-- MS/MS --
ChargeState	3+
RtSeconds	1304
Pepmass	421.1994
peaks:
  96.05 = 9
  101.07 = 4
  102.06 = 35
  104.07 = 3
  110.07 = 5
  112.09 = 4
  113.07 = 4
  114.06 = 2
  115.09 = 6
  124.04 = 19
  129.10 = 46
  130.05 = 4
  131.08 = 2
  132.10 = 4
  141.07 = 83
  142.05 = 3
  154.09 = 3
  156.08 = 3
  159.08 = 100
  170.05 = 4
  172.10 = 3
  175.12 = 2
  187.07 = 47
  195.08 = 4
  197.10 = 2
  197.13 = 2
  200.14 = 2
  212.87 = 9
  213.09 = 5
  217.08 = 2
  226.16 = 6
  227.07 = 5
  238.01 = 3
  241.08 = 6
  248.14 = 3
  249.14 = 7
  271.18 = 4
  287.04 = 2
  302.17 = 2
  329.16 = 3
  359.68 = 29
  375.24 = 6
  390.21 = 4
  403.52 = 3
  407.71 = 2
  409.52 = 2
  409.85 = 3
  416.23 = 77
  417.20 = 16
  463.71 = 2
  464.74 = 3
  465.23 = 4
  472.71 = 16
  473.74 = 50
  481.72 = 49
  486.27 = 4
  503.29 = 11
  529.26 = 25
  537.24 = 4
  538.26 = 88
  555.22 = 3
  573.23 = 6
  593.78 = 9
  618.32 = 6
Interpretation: GEEDGRDQSRL
Probability: 99%
Competing matches: none
Mods: none; Formula: C48H80N18O22; Precursor error: +5.5 ppm; Intensity explained: 55%; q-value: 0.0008; From protein: Metastasis-associated protein MTA1 (MTA1, Q13330); Position in protein: 184-194; Species: Homo sapiens
Annotated peaks: immonium Q at 101.07; immonium E at 102.06; immonium R-NH3 at 112.09; y1 at 132.10; a2 at 159.08; b2 at 187.07; y2-NH3 at 271.18; DGR internal at 329.16; y3 at 375.24; y7-NH3++ at 407.71; y7++ at 416.23; y8-H2O++ at 464.74; y8-NH3++ at 465.23; y8++ at 473.74; y4-NH3 at 486.27; y4 at 503.29; y9-H2O++ at 529.26; y9++ at 538.26; y10-H2O++ at 593.78; y5 at 618.32

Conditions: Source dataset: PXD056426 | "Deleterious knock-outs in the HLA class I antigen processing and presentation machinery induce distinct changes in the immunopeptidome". Species: Homo sapiens. Sample details: strain: HAP1; material: cultured cells; extract: HLA class I immunopeptides (W6/32 immunoprecipitation). Protease treatment was omitted before the peptides were measured. Tandem mass spectra were obtained on Q Exactive HF by means of HCD fragmentation.